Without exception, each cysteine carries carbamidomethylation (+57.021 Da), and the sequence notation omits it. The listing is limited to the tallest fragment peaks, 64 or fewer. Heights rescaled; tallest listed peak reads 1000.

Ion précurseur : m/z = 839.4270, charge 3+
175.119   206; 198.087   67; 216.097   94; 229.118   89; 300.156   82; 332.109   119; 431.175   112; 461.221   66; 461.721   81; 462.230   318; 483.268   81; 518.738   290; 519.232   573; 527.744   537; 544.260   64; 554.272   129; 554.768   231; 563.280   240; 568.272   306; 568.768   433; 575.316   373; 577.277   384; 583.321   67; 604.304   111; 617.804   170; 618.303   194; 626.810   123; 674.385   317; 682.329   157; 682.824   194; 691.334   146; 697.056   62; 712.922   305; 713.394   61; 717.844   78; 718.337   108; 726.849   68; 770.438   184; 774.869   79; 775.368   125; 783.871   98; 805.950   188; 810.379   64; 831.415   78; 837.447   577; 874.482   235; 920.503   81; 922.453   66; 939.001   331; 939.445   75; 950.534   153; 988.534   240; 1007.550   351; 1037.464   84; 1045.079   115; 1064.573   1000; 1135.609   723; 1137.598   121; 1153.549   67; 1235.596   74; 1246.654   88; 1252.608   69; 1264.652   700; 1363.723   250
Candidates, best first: {"QSVKTEHEDVVEAGGLYVLGTER": 0.99}
Modified residues: none; Chemical formula: C108H174N30O39; Backbone bonds with an ion: 15 of 22; Source protein: Protein translocase subunit SecA (secA, Q0RR55); Protein's organism: Frankia alni; Precursor neutral mass: 2515.259 Da; Residues the ladder does not order: Q1-S2, V3-E6, H7-E8, G20-E22
Matched peaks: y10 (1064.573) | y11 (1135.609) | y12 (1264.652) | y7 (837.447) | b9-NH3²⁺ (519.232) | b9²⁺ (527.744) | b10-NH3²⁺ (568.768) | b10²⁺ (577.277) | y5 (575.316) | y9 (1007.550) | y4 (462.230) | y6 (674.385) | b10-H2O²⁺ (568.272) | b9-H2O²⁺ (518.738) | y13 (1363.723) | y1 (175.119) | b12-NH3²⁺ (682.824) | b11-NH3²⁺ (618.303) | b11-H2O²⁺ (617.804) | b12-H2O²⁺ (682.329) | y8 (950.534) | b12²⁺ (691.334) | b15-NH3²⁺ (775.368) | b11²⁺ (626.810) | b13-NH3²⁺ (718.337) | b15²⁺ (783.871) | b2 (216.097) | int(VE) (229.118) | y12-H2O (1246.654) | b9-NH3 (1037.464) | int(VEA) (300.156) | b8-NH3²⁺ (461.721) | b15-H2O²⁺ (774.869) | b16-H2O²⁺ (831.415) | b13-H2O²⁺ (717.844) | b8 (939.445) | b11-NH3 (1235.596) | b11 (1252.608) | b13²⁺ (726.849) | b2-H2O (198.087) | b10 (1153.549) | y17²⁺ (922.453) | b8-H2O²⁺ (461.221)

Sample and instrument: Biological source: Frankia alni ACN14a. The sample: strain: ACN14a. Protease used: trypsin. MS/MS acquired on Q Exactive.